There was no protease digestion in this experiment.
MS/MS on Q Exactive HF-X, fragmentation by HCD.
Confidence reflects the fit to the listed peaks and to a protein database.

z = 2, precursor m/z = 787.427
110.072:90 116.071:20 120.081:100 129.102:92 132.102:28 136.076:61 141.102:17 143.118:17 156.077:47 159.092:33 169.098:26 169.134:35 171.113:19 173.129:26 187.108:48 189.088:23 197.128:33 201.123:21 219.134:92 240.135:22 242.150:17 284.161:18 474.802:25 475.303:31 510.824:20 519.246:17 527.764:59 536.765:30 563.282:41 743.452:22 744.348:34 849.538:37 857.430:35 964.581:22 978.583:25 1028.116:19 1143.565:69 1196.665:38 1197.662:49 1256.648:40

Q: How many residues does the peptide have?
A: It has 15 residues.

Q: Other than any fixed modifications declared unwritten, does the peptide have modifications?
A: No, none.

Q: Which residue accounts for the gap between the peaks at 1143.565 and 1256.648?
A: Measured gap 113.083 versus residue mass 113.084: a match to leucine or isoleucine (L/I).

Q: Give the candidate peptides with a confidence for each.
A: KEVSNADIQSAIVSL (secure, 99%)

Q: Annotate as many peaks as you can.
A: {"y1": 132.102, "y2-H2O": 201.123, "y2": 219.134, "b2-H2O": 240.135, "b10-H2O 2+": 527.764, "b10 2+": 536.765, "b11-H2O 2+": 563.282, "b7": 744.348, "b8": 857.430, "b11": 1143.565, "b12": 1256.648}

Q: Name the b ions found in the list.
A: b7, b8, b10, b11 and b12.